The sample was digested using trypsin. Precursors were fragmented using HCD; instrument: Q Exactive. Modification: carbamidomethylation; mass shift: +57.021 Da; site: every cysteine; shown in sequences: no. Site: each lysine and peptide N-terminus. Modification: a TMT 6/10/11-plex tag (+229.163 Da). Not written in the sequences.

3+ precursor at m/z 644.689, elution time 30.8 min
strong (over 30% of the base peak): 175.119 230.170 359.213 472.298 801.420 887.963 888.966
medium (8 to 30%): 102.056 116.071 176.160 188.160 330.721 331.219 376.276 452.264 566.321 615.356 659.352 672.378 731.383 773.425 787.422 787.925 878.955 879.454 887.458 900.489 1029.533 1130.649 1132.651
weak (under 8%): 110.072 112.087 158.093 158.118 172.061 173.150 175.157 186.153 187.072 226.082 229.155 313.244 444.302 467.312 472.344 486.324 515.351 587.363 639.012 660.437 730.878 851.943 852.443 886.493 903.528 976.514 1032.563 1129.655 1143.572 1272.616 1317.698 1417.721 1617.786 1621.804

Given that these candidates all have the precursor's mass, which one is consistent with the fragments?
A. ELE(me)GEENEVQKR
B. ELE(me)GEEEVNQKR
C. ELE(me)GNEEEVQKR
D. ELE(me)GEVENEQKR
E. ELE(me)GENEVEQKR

The answer is D. Counting the matched b and y ions gives 15 for A, 15 for B, 13 for C, 20 for D and 16 for E.

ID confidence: 0.90
Annotated peaks:
mz,ion
102.056,Imm-E
112.087,Imm-R-NH3
158.093,y1-NH3
175.119,y1
187.072,internal-GE
230.170,cleaved tag
330.721,y3^2
331.219,a1
359.213,b1
444.302,a2
452.264,y5^2
472.298,b2
486.324,internal-QK
515.351,y2-NH3
566.321,y7^2
587.363,a3
615.356,b3
639.012,prec-NH3^3
659.352,y9^2
660.437,y3
672.378,b4
730.878,y10^2
731.383,y10^2+i
773.425,a5
787.422,y11^2
787.925,y11^2+i
801.420,b5
886.493,y5-NH3
900.489,b6
903.528,y5
1029.533,b7
1032.563,y6
1143.572,b8
1272.616,b9
1317.698,y9